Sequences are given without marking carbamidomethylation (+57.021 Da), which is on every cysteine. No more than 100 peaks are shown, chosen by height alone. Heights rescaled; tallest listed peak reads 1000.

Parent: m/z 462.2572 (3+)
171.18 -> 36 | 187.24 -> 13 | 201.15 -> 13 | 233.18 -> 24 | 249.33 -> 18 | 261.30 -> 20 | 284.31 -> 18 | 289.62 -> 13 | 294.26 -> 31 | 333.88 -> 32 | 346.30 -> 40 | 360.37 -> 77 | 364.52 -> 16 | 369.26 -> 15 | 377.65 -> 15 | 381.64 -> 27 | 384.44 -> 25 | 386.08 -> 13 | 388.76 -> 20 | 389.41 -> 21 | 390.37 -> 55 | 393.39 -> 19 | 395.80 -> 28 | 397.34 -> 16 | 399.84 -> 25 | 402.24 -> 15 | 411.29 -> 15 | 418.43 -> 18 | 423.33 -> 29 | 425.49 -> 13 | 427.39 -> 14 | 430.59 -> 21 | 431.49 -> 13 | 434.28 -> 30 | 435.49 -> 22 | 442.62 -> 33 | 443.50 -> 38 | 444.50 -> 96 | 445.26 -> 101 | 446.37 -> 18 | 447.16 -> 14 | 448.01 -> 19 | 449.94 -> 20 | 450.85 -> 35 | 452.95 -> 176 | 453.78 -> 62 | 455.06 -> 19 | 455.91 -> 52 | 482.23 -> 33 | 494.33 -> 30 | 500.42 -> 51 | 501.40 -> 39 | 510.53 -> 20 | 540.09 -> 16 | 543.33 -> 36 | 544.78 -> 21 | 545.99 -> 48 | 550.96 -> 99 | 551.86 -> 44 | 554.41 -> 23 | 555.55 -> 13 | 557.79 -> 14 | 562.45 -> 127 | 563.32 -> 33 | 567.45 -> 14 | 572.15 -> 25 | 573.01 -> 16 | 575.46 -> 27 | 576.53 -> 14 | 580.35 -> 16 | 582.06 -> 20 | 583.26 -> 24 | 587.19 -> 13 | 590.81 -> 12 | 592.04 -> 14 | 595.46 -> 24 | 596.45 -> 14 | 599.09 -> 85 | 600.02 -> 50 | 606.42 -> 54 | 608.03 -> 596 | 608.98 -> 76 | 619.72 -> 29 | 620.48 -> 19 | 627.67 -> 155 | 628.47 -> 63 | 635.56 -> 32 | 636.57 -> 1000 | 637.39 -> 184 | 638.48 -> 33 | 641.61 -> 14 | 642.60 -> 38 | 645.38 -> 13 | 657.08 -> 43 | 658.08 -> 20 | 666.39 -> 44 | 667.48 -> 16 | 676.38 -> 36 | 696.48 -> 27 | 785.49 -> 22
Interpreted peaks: 171.18 -> b2, 550.96 -> y9++, 599.09 -> y10-H2O++, 608.03 -> y10++, 627.67 -> y11-H2O++ or y11-NH3++, 636.57 -> y11++, 785.49 -> y6
Best candidate: LGNTDVFQLIHK - confident, 99%
Modifications: none
Chemical formula: C63H101N17O18
Precursor error: -0.9 ppm
Intensity explained: 40%
Neutral mass: 1383.750 Da
Order taken from the database: T4-V6, F7-K12

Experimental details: Sample species: Magallana gigas. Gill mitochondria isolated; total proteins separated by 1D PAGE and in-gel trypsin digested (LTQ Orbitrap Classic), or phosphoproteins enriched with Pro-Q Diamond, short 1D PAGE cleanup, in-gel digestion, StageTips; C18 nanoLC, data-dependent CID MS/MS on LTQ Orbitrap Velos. Recorded for this sample: material: gill mitochondria; extract: phosphoprotein-enriched mitochondrial proteins. The sample was digested using trypsin. Low-resolution MS/MS; allow 0.5 m/z on fragment masses.